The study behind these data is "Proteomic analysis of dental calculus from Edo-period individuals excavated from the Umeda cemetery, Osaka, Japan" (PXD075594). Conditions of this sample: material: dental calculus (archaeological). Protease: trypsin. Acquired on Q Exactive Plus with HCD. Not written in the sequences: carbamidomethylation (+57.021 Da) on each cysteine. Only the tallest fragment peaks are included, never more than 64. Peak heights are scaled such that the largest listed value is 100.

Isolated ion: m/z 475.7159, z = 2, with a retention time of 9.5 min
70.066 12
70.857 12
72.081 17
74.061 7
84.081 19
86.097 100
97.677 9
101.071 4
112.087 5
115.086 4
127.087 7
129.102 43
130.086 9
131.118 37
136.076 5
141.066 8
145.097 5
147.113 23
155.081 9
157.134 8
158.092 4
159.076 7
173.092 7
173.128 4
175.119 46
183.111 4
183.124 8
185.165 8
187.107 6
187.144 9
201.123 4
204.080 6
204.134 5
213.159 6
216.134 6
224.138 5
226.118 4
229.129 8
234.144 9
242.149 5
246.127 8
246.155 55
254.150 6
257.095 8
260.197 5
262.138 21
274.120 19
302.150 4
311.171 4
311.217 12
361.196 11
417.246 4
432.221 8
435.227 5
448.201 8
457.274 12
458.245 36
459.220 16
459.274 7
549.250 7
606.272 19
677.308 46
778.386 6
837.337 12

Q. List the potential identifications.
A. LCAGTGEN[+0.9840]K
Chance of being right: 0.99

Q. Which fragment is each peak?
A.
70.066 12 ?
70.857 12 ?
72.081 17 ?
74.061 7 immonium T
84.081 19 immonium K-17
86.097 100 immonium L/I
97.677 9 ?
101.071 4 ?
112.087 5 ?
115.086 4 ?
127.087 7 ?
129.102 43 y(1)-18
130.086 9 y(1)-17
131.118 37 ?
136.076 5 ?
141.066 8 ?
145.097 5 ?
147.113 23 y(1)
155.081 9 ?
157.134 8 ?
158.092 4 ?
159.076 7 ?
173.092 7 ?
173.128 4 ?
175.119 46 ?
183.111 4 ?
183.124 8 ?
185.165 8 ?
187.107 6 ?
187.144 9 ?
201.123 4 ?
204.080 6 ?
204.134 5 ?
213.159 6 ?
216.134 6 ?
224.138 5 ?
226.118 4 ?
229.129 8 ?
234.144 9 ?
242.149 5 ?
246.127 8 a(2)
246.155 55 ?
254.150 6 ?
257.095 8 ?
260.197 5 ?
262.138 21 y(2)
274.120 19 b(2)
302.150 4 ?
311.171 4 ?
311.217 12 ?
361.196 11 ?
417.246 4 ?
432.221 8 ?
435.227 5 ?
448.201 8 y(4)
457.274 12 ?
458.245 36 ?
459.220 16 ?
459.274 7 ?
549.250 7 y(5)
606.272 19 y(6)
677.308 46 y(7)
778.386 6 ?
837.337 12 y(8)